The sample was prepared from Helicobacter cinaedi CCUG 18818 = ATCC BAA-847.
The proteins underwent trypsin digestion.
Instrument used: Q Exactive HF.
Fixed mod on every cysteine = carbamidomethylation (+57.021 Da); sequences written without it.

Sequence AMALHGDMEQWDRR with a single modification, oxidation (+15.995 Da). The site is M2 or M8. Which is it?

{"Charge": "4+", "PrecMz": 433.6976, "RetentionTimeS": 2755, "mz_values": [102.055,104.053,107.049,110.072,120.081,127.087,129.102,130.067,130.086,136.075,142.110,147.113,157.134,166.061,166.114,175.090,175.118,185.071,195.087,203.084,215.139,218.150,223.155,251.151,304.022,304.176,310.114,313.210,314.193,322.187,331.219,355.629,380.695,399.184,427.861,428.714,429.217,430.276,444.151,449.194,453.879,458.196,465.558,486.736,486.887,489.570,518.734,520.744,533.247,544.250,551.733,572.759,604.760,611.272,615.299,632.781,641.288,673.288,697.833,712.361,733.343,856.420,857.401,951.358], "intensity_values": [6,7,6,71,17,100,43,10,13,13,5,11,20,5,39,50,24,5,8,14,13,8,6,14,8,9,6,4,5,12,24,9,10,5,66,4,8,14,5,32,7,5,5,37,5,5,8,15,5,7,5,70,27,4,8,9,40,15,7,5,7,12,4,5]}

There is a fit between y10^3 at 449.194, y9^2 at 604.760 and y10^2 at 673.288 and M8, and none between y10^3 at 449.194, y9^2 at 604.760 and y10^2 at 673.288 and M2. site: M8 | peptide: AMALHGDM[Oxidation]EQWDRR.

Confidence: confident, 99%
Ion assignments:
- E immonium, 102.055
- M immonium, 104.053
- H immonium, 110.072
- y2^2, 166.114
- a2, 175.090
- y1, 175.118
- b2-H2O, 185.071
- b2, 203.084
- int(HGD), 310.114
- y2-H2O, 313.210
- y2-NH3, 314.193
- int(ALH), 322.187
- y2, 331.219
- y5^2, 380.695
- y3-NH3, 429.217
- y10^3, 449.194
- y7-CH4SO^2, 486.736
- y11^3, 486.887
- y7^2, 518.734
- y9-CH4SO^2, 572.759
- y9^2, 604.760
- y4-NH3, 615.299
- y10-CH4SO^2, 641.288
- y10^2, 673.288